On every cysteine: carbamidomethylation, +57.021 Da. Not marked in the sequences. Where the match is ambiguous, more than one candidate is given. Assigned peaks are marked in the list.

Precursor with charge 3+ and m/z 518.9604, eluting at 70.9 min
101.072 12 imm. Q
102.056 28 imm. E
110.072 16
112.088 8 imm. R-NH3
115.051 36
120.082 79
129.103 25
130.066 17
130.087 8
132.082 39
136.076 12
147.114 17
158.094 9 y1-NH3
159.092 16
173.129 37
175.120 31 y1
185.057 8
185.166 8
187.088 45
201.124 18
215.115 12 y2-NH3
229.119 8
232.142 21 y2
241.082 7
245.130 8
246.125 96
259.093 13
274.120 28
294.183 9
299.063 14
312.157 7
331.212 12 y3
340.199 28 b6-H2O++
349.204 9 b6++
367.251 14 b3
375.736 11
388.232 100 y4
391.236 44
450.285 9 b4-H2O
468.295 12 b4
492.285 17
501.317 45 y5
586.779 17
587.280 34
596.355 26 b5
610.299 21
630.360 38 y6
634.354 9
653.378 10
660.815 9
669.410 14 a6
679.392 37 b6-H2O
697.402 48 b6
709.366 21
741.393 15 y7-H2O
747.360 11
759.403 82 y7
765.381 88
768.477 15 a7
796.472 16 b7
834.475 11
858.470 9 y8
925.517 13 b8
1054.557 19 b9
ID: RPITQTVEELGVGR
Est. probability: 99%
Formula: C66H115N21O22; Calculated mass: 1553.8526 Da; Mass error: +4.4 ppm; Source protein: Uncharacterized protein (CAALFM_C102650WA, A0A1D8PCU5); Residues: 182-195; Taxon: Candida albicans; Measured neutral mass: 1553.859 Da; Residues whose order the peaks leave open: R1-I3

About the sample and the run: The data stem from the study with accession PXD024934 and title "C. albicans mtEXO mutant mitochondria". In terms of species, the sample is from Candida albicans. Sample details: material: isolated mitochondria; extract: FASP trypsin digest. Protease used: trypsin. Instrument and fragmentation method: LTQ Orbitrap Elite, HCD.